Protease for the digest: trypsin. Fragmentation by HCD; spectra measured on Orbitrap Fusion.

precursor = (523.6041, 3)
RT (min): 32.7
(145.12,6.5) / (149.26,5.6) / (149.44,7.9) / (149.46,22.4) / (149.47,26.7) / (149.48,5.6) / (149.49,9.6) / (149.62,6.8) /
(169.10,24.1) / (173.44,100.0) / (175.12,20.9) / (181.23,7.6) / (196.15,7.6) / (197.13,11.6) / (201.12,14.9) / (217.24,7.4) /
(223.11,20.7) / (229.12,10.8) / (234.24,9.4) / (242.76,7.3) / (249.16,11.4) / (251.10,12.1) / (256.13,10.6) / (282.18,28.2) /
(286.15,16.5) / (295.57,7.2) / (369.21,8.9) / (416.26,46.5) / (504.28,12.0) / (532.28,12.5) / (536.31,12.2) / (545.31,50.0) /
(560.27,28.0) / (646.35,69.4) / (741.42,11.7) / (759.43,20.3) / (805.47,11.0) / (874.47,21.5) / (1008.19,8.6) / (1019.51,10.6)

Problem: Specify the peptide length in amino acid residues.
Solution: Peptide length = 13 residues.

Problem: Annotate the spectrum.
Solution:
- 175.12: y1
- 416.26: y3
- 545.31: y4
- 646.35: y5
- 759.43: y6
- 874.47: y7
- 251.10: b2
- 532.28: b5
- 286.15: y2-NH3
- 741.42: y6-H2O
- 1019.51: y8-H2O
- 223.11: a2
- 504.28: a5
- 169.10: internal PA
- 201.12: internal DL-CO
- 229.12: internal DL
- 256.13: internal SPA
- 282.18: internal PAL
- 369.21: internal SPAL
- 560.27: internal PALYD

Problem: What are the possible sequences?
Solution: YSPALYDLTELQR
P(correct): 99%